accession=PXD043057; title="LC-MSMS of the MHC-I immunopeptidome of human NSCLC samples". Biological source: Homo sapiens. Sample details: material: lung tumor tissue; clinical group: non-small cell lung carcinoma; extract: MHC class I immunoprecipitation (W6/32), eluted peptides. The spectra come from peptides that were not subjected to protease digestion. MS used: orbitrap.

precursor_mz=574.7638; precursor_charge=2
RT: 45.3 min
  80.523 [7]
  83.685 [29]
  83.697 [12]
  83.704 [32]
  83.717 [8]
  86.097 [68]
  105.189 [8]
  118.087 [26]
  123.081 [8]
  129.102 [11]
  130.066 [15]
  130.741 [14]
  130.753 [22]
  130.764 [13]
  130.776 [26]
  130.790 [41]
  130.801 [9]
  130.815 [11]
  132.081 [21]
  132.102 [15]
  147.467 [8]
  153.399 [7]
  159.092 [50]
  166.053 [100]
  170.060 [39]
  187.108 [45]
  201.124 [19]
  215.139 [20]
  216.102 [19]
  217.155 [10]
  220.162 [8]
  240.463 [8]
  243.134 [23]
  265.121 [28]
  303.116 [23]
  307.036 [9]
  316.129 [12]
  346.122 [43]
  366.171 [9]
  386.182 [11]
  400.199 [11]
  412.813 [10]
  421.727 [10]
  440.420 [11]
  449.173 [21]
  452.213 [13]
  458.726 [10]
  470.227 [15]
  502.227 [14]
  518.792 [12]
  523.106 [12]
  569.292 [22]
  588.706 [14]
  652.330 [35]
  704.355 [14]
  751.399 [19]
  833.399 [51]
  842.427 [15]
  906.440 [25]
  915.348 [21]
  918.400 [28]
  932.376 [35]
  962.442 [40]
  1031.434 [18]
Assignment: WEEDRDTVV
Match confidence: firm, 99%
Other candidates: -
Modifications: none
Molecular formula: C49H73N13O19
Monoisotopic mass: 1147.5146 Da
Error: -1.3 ppm
Matched intensity: 20%
Backbone bonds with an ion: 5 of 8
Protein: 1-acyl-sn-glycerol-3-phosphate acyltransferase gamma (AGPAT3, Q9NRZ7)
Protein positions: 148-156
Species: Homo sapiens
Observed mass: 1147.513 Da
Ion assignments: y7 833.399; imm(W) 159.092; y8 962.442; b7 932.376; y1 118.087; b7-NH3 915.348; b8 1031.434; y6 704.355; b2 316.129; y2 217.155